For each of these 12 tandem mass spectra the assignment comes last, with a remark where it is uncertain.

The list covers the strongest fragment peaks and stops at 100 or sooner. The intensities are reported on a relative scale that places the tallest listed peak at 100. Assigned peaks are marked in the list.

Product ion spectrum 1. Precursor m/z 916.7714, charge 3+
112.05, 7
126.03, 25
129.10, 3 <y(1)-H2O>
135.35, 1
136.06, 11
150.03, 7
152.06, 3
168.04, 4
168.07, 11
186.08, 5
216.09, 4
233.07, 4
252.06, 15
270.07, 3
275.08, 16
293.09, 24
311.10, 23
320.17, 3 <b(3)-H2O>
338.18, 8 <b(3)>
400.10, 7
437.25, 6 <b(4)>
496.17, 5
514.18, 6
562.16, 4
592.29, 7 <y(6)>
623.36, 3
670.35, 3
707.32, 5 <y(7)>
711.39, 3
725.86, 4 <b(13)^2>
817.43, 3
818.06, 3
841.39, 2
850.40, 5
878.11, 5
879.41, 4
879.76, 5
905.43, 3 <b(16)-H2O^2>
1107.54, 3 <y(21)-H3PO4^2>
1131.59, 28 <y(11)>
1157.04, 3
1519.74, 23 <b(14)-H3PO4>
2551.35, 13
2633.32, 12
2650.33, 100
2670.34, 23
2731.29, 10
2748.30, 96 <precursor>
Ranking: {"ISHVSVIHKS(+79.97)PANS(+79.97)PLTIDAGSETK": "85%"}
Chemical formula: C112H188N32O44P2
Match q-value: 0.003
Observed mass: 2747.292 Da

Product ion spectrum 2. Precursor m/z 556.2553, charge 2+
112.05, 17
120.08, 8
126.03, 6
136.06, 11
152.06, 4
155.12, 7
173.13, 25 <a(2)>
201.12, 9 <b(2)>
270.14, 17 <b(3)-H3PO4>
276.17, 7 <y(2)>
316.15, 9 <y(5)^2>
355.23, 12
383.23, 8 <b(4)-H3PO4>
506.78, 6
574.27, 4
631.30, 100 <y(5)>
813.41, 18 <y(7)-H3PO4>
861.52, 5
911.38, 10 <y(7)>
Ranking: {"SLS(+79.97)IPEETR": "99%"}
Chemical formula: C43H75N12O20P
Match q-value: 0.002
Observed mass: 1110.496 Da

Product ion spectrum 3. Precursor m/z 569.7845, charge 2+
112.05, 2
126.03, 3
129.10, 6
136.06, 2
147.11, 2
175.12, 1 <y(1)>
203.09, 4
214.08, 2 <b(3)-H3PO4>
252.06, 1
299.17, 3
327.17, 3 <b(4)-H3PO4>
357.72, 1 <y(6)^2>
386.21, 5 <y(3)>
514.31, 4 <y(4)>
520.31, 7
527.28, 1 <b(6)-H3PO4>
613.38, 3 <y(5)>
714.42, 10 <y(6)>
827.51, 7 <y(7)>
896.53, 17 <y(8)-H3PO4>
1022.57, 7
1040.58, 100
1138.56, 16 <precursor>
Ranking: {"SGS(+79.97)ITVKPNR": "80%", "S(+79.97)GSITVKPNR": "20%"}
The doubt is over which residue is modified.
Observed mass: 1137.554 Da

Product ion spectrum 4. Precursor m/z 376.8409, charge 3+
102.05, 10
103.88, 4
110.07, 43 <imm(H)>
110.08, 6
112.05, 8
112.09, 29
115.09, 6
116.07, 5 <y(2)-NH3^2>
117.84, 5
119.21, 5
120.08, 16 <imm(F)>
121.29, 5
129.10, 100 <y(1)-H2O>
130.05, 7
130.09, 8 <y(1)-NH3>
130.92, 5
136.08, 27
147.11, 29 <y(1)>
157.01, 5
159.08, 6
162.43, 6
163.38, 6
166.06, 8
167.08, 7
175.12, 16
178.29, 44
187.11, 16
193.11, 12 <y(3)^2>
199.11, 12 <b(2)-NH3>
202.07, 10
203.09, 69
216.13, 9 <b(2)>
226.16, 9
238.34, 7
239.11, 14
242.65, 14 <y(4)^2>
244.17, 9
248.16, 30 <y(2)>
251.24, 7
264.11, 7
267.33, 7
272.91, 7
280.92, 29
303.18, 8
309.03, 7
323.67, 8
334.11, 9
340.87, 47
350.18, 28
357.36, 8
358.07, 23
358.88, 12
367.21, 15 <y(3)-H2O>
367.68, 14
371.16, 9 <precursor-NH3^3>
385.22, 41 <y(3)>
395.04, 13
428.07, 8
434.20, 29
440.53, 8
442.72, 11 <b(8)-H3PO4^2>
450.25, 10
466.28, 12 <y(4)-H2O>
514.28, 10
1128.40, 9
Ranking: {"KSS(+79.97)FDVHTK": "95%"}
Chemical formula: C46H74N13O18P
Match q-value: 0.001
Observed mass: 1127.501 Da

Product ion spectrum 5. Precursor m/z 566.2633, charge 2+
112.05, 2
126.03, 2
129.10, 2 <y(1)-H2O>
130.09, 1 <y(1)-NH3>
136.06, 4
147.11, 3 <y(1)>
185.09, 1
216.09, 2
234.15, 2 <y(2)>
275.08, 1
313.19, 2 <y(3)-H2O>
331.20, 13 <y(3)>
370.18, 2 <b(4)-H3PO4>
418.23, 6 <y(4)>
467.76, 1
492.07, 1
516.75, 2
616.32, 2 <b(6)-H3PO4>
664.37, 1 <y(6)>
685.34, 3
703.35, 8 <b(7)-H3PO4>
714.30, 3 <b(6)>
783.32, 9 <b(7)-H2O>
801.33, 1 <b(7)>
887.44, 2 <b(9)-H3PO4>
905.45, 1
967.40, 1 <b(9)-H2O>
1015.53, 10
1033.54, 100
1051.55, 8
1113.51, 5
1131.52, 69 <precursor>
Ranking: {"RSGS(+79.97)FVSPSK": "60%", "RS(+79.97)GSFVSPSK": "40%"}
The doubt is over which residue is modified.
Observed mass: 1130.512 Da

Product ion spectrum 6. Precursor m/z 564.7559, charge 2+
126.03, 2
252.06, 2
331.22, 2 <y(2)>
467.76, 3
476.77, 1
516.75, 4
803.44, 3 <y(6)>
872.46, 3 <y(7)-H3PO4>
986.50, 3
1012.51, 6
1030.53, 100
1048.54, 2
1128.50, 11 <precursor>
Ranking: {"TGS(+79.97)TEIERR": "75%", "T(+79.97)GSTEIERR": "15%"}
The doubt is over which residue is modified.
Observed mass: 1127.497 Da

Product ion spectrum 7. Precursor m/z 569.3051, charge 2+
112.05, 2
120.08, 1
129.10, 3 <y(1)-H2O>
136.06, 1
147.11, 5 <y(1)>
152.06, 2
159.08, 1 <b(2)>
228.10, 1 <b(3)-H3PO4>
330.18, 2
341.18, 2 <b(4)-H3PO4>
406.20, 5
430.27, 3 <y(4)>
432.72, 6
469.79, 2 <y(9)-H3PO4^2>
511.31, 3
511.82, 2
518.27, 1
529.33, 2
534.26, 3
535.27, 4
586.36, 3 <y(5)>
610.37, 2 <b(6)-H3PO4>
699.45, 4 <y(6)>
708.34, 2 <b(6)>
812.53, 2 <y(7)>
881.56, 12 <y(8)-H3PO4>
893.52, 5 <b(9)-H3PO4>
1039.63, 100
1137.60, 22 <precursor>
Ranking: {"TGS(+79.97)LIRPSVK": "99%"}
Chemical formula: C46H85N14O17P
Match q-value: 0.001
Observed mass: 1136.596 Da

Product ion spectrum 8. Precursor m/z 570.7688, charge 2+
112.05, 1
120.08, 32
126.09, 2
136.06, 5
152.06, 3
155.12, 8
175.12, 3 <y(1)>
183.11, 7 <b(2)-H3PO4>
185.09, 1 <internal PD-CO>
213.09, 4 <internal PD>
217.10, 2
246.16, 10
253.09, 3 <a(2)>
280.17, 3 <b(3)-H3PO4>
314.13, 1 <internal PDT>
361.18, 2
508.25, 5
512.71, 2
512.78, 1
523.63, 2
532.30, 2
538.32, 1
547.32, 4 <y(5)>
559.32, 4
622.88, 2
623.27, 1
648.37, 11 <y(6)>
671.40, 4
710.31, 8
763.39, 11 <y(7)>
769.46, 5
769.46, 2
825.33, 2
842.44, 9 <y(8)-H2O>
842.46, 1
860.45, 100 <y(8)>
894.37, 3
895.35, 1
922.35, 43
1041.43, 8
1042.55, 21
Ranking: {"S(+79.97)LPDTGTLTR": "99%"}
Chemical formula: C44H78N13O20P
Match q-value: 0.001
Observed mass: 1139.523 Da

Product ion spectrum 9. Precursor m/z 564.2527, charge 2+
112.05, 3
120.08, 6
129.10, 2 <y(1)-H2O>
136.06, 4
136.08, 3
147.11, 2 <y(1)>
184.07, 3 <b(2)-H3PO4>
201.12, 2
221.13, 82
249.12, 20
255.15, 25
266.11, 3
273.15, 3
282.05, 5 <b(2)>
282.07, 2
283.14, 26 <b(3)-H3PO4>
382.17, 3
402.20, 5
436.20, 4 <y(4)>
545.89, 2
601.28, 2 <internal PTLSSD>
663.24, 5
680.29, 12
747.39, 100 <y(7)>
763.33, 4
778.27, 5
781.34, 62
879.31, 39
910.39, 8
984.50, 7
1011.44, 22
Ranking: {"NS(+79.97)VPTLSSDK": "90%"}
Chemical formula: C43H75N12O21P
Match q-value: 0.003
Observed mass: 1126.491 Da

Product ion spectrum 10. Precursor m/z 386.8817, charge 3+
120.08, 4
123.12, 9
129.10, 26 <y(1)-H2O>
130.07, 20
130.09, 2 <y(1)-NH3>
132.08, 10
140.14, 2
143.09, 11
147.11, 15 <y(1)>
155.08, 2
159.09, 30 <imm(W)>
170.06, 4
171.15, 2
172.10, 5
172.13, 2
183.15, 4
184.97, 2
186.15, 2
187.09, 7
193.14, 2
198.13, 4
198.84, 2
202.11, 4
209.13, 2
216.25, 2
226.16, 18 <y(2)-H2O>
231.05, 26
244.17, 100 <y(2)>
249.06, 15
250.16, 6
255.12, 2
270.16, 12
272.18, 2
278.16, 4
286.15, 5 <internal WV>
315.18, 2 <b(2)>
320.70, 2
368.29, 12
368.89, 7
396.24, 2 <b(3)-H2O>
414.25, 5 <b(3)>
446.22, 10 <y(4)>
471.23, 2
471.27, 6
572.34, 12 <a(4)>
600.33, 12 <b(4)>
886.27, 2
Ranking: {"KWVWISDPK": "99%"}
Chemical formula: C57H83N13O13
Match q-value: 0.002
Observed mass: 1157.623 Da

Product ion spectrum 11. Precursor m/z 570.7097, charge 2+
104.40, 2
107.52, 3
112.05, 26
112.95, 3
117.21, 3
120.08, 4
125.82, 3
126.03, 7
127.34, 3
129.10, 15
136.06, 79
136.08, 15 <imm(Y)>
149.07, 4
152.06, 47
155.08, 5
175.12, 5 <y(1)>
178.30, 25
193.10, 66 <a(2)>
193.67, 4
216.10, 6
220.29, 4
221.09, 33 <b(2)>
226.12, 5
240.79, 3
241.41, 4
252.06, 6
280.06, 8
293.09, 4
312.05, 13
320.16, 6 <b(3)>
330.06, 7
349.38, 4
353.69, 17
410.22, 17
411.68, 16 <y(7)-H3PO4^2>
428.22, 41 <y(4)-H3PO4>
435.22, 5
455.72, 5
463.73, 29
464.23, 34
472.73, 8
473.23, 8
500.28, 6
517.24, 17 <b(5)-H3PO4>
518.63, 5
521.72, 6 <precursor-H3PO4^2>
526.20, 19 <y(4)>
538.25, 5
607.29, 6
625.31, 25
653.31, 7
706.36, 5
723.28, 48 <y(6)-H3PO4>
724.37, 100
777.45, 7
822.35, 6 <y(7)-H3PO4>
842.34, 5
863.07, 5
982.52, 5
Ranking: {"GYVS(+79.97)QPSS(+79.97)R": "50%", "GYVS(+79.97)QPS(+79.97)SR": "45%"}
The doubt is over which residue is modified.
Observed mass: 1139.405 Da

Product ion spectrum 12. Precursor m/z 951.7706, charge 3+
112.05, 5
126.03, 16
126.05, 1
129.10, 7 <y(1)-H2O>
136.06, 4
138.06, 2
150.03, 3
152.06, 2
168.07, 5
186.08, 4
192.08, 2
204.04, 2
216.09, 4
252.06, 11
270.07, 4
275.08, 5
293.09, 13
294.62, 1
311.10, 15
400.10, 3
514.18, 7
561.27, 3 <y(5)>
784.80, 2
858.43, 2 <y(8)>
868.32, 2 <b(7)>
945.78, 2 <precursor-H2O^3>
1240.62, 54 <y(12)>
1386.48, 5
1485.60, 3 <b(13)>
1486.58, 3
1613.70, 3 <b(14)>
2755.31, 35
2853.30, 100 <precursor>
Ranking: {"RTS(+79.97)QDAETTSNDVKPPSTPVTPDMAK": "40%", "RT(+79.97)SQDAETTSNDVKPPSTPVTPDMAK": "15%"}
The doubt is over which residue is modified.
Observed mass: 2852.290 Da

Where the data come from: The sample derives from Exaiptasia diaphana. Phosphoproteomics of the sea anemone Aiptasia comparing aposymbiotic (symbiont-free) and symbiotic anemones. The protease used was trypsin. Processing: isotope clusters collapsed and converted to charge 1; other peaks left as measured.